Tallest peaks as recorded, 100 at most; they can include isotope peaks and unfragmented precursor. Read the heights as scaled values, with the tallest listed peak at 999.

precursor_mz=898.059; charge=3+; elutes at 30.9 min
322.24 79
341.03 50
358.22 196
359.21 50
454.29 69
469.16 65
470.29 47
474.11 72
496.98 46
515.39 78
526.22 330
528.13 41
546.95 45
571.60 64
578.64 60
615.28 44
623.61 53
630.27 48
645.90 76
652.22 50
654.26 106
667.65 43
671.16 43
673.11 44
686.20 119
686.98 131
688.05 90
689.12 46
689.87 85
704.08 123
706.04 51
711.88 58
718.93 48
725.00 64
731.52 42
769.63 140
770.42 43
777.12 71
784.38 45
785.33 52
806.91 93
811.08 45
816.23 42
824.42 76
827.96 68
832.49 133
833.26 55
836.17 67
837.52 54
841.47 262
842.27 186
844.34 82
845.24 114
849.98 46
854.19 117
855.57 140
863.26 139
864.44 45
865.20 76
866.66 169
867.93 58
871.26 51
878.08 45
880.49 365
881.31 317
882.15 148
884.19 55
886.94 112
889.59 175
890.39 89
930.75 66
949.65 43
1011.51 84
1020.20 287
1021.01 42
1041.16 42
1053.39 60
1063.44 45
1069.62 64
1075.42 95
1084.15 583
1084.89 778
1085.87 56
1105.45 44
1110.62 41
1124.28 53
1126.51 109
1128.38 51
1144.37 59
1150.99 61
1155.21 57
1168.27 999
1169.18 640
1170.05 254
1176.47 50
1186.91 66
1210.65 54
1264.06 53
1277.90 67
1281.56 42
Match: NGADHLLADAYSGHDGSPEMQPAPQN (0.99)
Mods: none
Theoretical neutral mass: 2691.1620 Da
Explained intensity: 30%
From protein: NMDA receptor synaptonuclear signaling and neuronal migration factor (NSMF, Q6X4W1)
Position in protein: 42-67
Organism: Homo sapiens
Neutral mass: 2691.155 Da
Specificity: one end was not made by the enzyme
Annotated peaks: 358.22 y3 or b4; 526.22 y5; 654.26 y6; 769.63 b15(2+); 785.33 y7; 832.49 b17-H2O(2+); 841.47 b17(2+) or y24(3+); 854.19 b25(3+) or y25-H2O(3+); 889.59 b9-H2O or b18(2+); 1011.51 y9; 1020.20 b20(2+); 1084.15 b21(2+); 1168.27 y22(2+) or b23(2+)

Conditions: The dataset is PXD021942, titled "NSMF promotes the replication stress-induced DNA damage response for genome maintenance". The biological source of the sample is Homo sapiens. Sample details: strain: HEK293T; material: cell lysate; extract: FLAG-M2 immunoprecipitation, in-gel digest. Digested with trypsin. The instrument was Orbitrap Fusion Lumos, and the fragmentation method was CID. Fragment masses are of low resolution, good to about 0.5 m/z.